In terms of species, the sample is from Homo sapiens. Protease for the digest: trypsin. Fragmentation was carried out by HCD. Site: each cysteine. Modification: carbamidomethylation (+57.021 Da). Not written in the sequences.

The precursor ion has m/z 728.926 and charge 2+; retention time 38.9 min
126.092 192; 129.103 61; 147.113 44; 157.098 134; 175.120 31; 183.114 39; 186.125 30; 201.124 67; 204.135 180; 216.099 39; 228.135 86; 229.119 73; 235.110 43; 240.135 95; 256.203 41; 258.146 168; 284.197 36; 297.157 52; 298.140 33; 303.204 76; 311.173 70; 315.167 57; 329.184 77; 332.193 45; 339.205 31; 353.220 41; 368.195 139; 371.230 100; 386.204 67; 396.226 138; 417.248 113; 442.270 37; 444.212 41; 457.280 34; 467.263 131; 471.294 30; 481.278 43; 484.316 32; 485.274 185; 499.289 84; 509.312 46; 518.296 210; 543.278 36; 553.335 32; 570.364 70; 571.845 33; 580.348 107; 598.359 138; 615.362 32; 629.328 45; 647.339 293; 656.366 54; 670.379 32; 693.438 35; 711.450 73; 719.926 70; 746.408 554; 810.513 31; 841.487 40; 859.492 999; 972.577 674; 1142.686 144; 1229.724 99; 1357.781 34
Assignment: VGASK[+42.0106]IIVETNVGK (0.99)
Formula: C64H113N17O21; Monoisotopic mass: 1455.8297 Da; Matched intensity: 88%; Organism: Homo sapiens; Order taken from the database: none
Matched peaks:
y1 147.113
y2 204.135
y3 303.204
y4 417.248
y5 518.296
y6 647.339
y7 746.408
y8 859.492
y9 972.577
y10 1142.686
y10^2 571.845
y11 1229.724
y11^2 615.362
y13 1357.781
b2 157.098
b3 228.135
b4 315.167
b5 485.274
b6 598.359
b7 711.450
b8 810.513
y2-18 186.125
y6-18 629.328
y8-18 841.487
b4-18 297.157
b5-18 467.263
b6-18 580.348
b7-18 693.438
a2 129.103
a5 457.280
a6 570.364
prec-18^2 719.926
int VE-28 201.124
int TN 216.099
int VE 229.119
int SK[+42.0106]-18 240.135
int K[+42.0106]I-28 256.203
int SK[+42.0106] 258.146
int K[+42.0106]I 284.197
int ASK[+42.0106]-18 311.173
int ASK[+42.0106] 329.184
int SK[+42.0106]I-18 353.220
int SK[+42.0106]I 371.230
int GASK[+42.0106] 386.204
int ASK[+42.0106]I 442.270
int VETN 444.212
int SK[+42.0106]II 484.316
K(ac)-17 immonium 126.092